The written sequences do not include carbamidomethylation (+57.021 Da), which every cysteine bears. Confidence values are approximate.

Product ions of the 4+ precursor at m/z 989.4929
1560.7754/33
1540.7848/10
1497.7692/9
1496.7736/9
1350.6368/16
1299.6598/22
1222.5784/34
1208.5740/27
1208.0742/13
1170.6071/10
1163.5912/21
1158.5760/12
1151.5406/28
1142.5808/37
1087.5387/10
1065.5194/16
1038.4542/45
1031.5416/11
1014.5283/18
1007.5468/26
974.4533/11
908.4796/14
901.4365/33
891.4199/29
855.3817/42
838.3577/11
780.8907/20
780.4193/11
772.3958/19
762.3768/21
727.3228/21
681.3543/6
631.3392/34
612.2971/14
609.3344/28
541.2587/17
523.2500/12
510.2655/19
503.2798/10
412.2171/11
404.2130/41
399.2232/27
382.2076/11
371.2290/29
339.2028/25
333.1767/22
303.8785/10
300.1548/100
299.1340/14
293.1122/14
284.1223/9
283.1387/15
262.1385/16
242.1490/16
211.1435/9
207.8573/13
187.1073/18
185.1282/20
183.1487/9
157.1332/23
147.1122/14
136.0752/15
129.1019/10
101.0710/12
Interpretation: AIDVPGQVQVYELQPSNLEADQPLQAIM(+15.99)EMGAVAADK (near certain)
Modified residues: oxidation on M28 | Elemental formula: C171H276N44O59S2 | Precursor error: +0.9 ppm | Bond coverage: 23 of 36 | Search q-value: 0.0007 | From protein: BAG family molecular chaperone regulator 3 (BAG3, O95817) | Location: 498-534 | Organism: Homo sapiens
Identified fragments: 147.1122 [y1]; 262.1385 [y2]; 333.1767 [y3]; 404.2130 [y4]; 503.2798 [y5]; 631.3392 [y7]; 762.3768 [y8]; 891.4199 [y9]; 1038.4542 [y10]; 1151.5406 [y11]; 1222.5784 [y12]; 1350.6368 [y13]; 1560.7754 [y15]; 780.8907 [y15^2]; 1208.0742 [y23^2]; 185.1282 [b2]; 300.1548 [b3]; 399.2232 [b4]; 681.3543 [b7]; 780.4193 [b8]; 908.4796 [b9]; 1007.5468 [b10]; 1170.6071 [b11]; 1299.6598 [b12]; 1540.7848 [b14]; 129.1019 [y1-H2O]; 974.4533 [y10-CH4SO]; 1087.5387 [y11-CH4SO]; 1158.5760 [y12-CH4SO]; 1496.7736 [y15-CH4SO]; 157.1332 [a2]; 371.2290 [a4]; 183.1487 [int. PL-CO]; 211.1435 [int. PL]; 242.1490 [int. LQ]; 283.1387 [int. PGQ]; 293.1122 [int. YE]; 299.1340 [int. PSN]; 339.2028 [int. LQP]; 382.2076 [int. VPGQ]; 412.2171 [int. PSNL]; 510.2655 [int. PGQVQ]; 541.2587 [int. PSNLE]; 609.3344 [int. PGQVQV]; 612.2971 [int. PSNLEA]; 101.0710 [immonium Q]; 136.0752 [immonium Y]; 1208.5740 [y23^2 M+1]; 1497.7692 [y15-CH4SO M+1]

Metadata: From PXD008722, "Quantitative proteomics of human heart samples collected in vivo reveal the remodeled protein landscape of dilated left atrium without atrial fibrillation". Organism: Homo sapiens. Sample details: material: right atrium biopsy; clinical group: mitral valve regurgitation; fraction: 1. The peptides result from digestion with trypsin. The measurements used Q Exactive as the mass spectrometer and HCD for fragmentation.